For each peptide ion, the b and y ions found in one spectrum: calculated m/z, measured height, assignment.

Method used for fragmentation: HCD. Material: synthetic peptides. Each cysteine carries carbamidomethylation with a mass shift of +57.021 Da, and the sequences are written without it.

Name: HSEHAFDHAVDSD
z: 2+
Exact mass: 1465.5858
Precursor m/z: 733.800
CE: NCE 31
No., m/z, RelativeIntensity %, ion
1, 221.077, 9, y2
2, 225.098, 32, b2
3, 354.141, 10, b3
4, 412.670, 6, b7^2
5, 481.199, 73, b8^2
6, 491.200, 7, b4
7, 516.718, 100, b9^2
8, 562.237, 10, b5
9, 566.252, 26, b10^2
10, 623.765, 44, b11^2
11, 643.268, 10, y6
12, 667.281, 9, b12^2
13, 709.305, 9, b6
14, 758.295, 4, y7
15, 824.332, 30, b7
16, 905.364, 6, y8
17, 961.391, 10, b8
18, 976.401, 9, y9
19, 1113.460, 9, y10
20, 1242.502, 8, y11
21, 1329.534, 8, y12

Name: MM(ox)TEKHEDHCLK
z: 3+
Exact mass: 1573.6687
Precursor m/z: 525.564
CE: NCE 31
No., m/z, RelativeIntensity %, ion
1, 147.113, 22, y1
2, 260.197, 7, y2
3, 279.083, 15, b2
4, 279.147, 5, y4^2
5, 401.182, 4, y6^2
6, 420.228, 11, y3
7, 469.711, 27, y7^2
8, 509.173, 4, b4
9, 509.702, 8, b8^2
10, 533.759, 24, y8^2
11, 557.286, 28, y4
12, 598.280, 9, y9^2
13, 648.804, 100, y10^2
14, 658.247, 8, b10^2
15, 672.313, 17, y5
16, 722.321, 43, y11^2
17, 801.356, 18, y6
18, 938.415, 19, y7

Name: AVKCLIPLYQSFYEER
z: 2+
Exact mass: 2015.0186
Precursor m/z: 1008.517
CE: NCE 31
No., m/z, RelativeIntensity %, ion
1, 171.113, 1, b2
2, 175.119, 3, y1
3, 299.208, 2, b3
4, 304.162, 5, y2
5, 433.204, 1, y3
6, 459.238, 12, b4
7, 572.323, 18, b5
8, 596.267, 1, y4
9, 666.317, 2, y10^2
10, 685.407, 19, b6
11, 743.336, 1, y5
12, 782.459, 1, b7
13, 830.368, 4, y6
14, 895.543, 1, b8
15, 923.464, 4, y14^2
16, 958.427, 4, y7
17, 1058.607, 1, b9
18, 1121.490, 5, y8
19, 1234.574, 3, y9
20, 1331.627, 100, y10
21, 1444.711, 12, y11
22, 1557.795, 4, y12
23, 1717.825, 4, y13

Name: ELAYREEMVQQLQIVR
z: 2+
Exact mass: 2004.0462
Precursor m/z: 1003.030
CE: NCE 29
No., m/z, RelativeIntensity %, ion
1, 175.119, 69, y1
2, 243.134, 13, b2
3, 274.187, 14, y2
4, 314.171, 13, b3
5, 515.330, 20, y4
6, 628.414, 15, y5
7, 633.336, 22, b5
8, 689.327, 16, b11^2
9, 756.473, 8, y6
10, 762.378, 11, b6
11, 764.917, 10, y12^2
12, 809.898, 12, b13^2
13, 846.448, 10, y13^2
14, 884.531, 34, y7
15, 891.421, 39, b7
16, 938.509, 100, y15^2
17, 983.600, 12, y8
18, 1022.461, 14, b8
19, 1114.640, 45, y9
20, 1121.530, 31, b9
21, 1243.683, 23, y10
22, 1249.588, 19, b10
23, 1372.725, 30, y11
24, 1377.647, 19, b11
25, 1490.731, 14, b12
26, 1830.942, 24, b15

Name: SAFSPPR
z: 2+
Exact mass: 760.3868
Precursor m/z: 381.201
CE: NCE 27
No., m/z, RelativeIntensity %, ion
1, 159.076, 33, b2
2, 175.119, 10, y1
3, 228.632, 1, y4^2
4, 272.172, 6, y2
5, 302.166, 8, y5^2
6, 306.145, 8, b3
7, 369.224, 72, y3
8, 393.177, 2, b4
9, 456.257, 85, y4
10, 603.325, 100, y5
11, 674.362, 3, y6

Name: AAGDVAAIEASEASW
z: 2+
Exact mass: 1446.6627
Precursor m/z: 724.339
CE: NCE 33
No., m/z, RelativeIntensity %, ion
1, 143.081, 8, b2
2, 200.103, 5, b3
3, 205.097, 100, y1
4, 292.129, 63, y2
5, 315.130, 20, b4
6, 363.166, 4, y3
7, 414.198, 19, b5
8, 485.235, 21, b6
9, 556.273, 22, b7
10, 669.357, 14, b8
11, 779.321, 2, y7
12, 798.399, 9, b9
13, 869.436, 7, b10
14, 956.468, 5, b11

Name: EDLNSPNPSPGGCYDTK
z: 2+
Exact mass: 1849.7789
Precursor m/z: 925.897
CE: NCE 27
No., m/z, RelativeIntensity %, ion
1, 147.113, 5, y1
2, 245.077, 13, b2
3, 248.160, 16, y2
4, 358.161, 9, b3
5, 363.187, 7, y3
6, 449.192, 1, y8^2
7, 472.204, 10, b4
8, 526.251, 8, y4
9, 541.235, 36, y10^2
10, 559.236, 34, b5
11, 598.256, 2, y11^2
12, 646.782, 33, y12^2
13, 656.289, 3, b6
14, 686.281, 5, y5
15, 690.298, 18, y13^2
16, 743.303, 7, y6
17, 747.320, 4, y14^2
18, 770.332, 11, b7
19, 800.324, 7, y7
20, 803.862, 5, y15^2
21, 861.375, 1, y16^2
22, 867.384, 1, b8
23, 897.377, 100, y8
24, 954.416, 10, b9
25, 984.409, 11, y9
26, 1051.469, 1, b10
27, 1081.462, 92, y10
28, 1108.491, 1, b11
29, 1165.512, 1, b12
30, 1195.505, 11, y11
31, 1292.558, 91, y12
32, 1325.543, 1, b13
33, 1379.590, 19, y13
34, 1488.606, 1, b14
35, 1493.633, 6, y14
36, 1603.633, 1, b15

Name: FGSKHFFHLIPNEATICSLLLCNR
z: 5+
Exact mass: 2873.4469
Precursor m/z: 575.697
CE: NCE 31
No., m/z, RelativeIntensity %, ion
1, 175.119, 11, y1
2, 205.097, 3, b2
3, 225.100, 3, y3^2
4, 281.642, 9, y4^2
5, 289.162, 11, y2
6, 338.184, 5, y5^2
7, 437.905, 2, b11^3
8, 449.193, 73, y3
9, 494.743, 11, b8^2
10, 518.257, 4, y8^2
11, 518.933, 6, b13^3
12, 542.612, 2, b14^3
13, 551.285, 31, b9^2
14, 557.283, 7, b5
15, 562.277, 100, y4
16, 607.827, 57, b10^2
17, 625.323, 2, y10^2
18, 656.353, 4, b11^2
19, 675.352, 66, y17^3
20, 675.361, 66, y5
21, 704.352, 4, b6
22, 713.375, 26, b12^2
23, 724.375, 2, y18^3
24, 777.896, 35, b13^2
25, 788.445, 12, y6
26, 813.415, 17, b14^2
27, 851.420, 2, b7
28, 863.939, 19, b15^2
29, 875.477, 16, y7
30, 920.481, 4, b16^2
31, 988.479, 4, b8
32, 1035.507, 22, y8
33, 1101.563, 6, b9
34, 1214.647, 19, b10